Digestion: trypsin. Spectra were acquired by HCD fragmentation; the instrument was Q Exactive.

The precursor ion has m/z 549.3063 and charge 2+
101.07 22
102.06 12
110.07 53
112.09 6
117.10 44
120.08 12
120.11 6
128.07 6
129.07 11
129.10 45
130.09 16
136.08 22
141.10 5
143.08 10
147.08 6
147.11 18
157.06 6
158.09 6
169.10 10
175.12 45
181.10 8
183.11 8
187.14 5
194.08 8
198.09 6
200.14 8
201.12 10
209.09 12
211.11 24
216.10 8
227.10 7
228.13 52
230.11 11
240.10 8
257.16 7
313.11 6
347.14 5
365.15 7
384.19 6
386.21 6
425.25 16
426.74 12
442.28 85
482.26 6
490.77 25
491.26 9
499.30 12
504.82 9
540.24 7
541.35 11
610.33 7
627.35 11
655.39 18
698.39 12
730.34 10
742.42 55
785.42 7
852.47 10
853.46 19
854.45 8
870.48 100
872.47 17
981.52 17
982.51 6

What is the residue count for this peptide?
10 residues long.

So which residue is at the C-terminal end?
Arginine [R].

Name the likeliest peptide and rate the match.
VQQSNVPAVR (prob. 0.99)

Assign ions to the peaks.
- 101.07: imm(Q)
- 112.09: imm(R-NH3)
- 141.10: PA-CO internal
- 158.09: y(1)-NH3
- 169.10: PA internal
- 175.12: y(1)
- 198.09: QS-H2O internal
- 200.14: a(2)
- 211.11: b(2)-NH3
- 216.10: QS internal
- 228.13: b(2)
- 257.16: y(2)-NH3
- 425.25: y(4)-NH3
- 426.74: y(8)-H2O^2+
- 442.28: y(4)
- 490.77: y(9)-H2O^2+
- 491.26: y(9)-NH3^2+
- 540.24: b(5)-NH3
- 541.35: y(5)
- 655.39: y(6)
- 742.42: y(7)
- 852.47: y(8)-H2O
- 853.46: y(8)-NH3
- 870.48: y(8)

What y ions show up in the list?
y1, y4, y5, y6, y7 and y8.

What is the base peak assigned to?
It is y(8) at m/z 870.48: the last 8 residues (QSNVPAVR), charge 1+.